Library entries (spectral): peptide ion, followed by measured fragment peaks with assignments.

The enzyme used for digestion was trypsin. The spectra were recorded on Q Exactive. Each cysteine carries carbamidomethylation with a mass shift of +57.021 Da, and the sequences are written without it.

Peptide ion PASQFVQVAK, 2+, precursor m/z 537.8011
130.086	406	y1-NH3+
136.075	688	?
141.102	999	a2+
143.117	230	?
147.112	581	y1+
157.133	113	?
166.053	579	?
169.097	637	b2+
173.128	115	?
175.119	695	?
183.112	54	?
187.143	115	?
201.123	353	y2-NH3+
214.291	718	?
215.139	126	?
218.150	347	y2+
299.061	133	?
300.062	187	?
301.057	60	?
317.217	59	y3+
363.165	105	internal SQF
445.277	56	y4+
544.343	110	y5+
691.417	207	y6+
809.451	629	?
906.501	575	y8+
908.520	108	?
977.540	420	y9+
Confidence in the match: firm, 99%